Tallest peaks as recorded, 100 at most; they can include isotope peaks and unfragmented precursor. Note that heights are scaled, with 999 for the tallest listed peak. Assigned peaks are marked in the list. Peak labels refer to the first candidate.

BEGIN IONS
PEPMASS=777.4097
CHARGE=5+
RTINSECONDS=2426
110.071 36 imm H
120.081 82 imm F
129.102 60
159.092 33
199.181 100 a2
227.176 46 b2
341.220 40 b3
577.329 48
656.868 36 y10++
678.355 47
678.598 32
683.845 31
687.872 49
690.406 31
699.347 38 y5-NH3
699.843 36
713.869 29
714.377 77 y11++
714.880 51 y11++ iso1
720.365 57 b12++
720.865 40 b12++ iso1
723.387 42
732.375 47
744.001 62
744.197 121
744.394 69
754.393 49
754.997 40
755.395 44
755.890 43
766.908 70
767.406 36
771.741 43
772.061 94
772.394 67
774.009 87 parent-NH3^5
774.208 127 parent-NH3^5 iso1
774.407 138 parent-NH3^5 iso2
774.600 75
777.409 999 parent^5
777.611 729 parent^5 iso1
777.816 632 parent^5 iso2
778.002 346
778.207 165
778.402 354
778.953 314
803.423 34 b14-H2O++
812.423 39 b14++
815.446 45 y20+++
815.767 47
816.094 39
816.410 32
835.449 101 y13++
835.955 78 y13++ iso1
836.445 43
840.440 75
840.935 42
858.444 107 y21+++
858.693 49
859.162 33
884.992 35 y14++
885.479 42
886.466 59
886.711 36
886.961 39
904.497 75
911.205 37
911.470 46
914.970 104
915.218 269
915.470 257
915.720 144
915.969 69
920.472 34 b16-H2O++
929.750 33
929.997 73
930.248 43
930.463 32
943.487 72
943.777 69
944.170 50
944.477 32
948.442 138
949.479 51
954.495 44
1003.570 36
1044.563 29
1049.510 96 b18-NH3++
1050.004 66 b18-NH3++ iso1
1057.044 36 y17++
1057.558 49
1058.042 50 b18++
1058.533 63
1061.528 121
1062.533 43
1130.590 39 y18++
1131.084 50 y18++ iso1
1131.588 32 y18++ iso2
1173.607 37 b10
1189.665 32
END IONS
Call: LLNISDRFVDHEALFSQEVNKDLLEQLQQRER
Conf.: 0.90
Other contenders: nothing close
Mods: none; Formula: C169H272N50O55; Calculated mass: 3882.0024 Da; Precursor error: +2.5 ppm; Species: Akkermansia muciniphila; Stretches of unproven order: I4-D10, A13-L14, S16-E18, N20-K21, L23-R32

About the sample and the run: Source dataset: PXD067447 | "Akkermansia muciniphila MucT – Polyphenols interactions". Species of origin: Akkermansia muciniphila ATCC BAA-835. Digestion enzyme: trypsin. Acquisition: HCD on Orbitrap Exploris 480.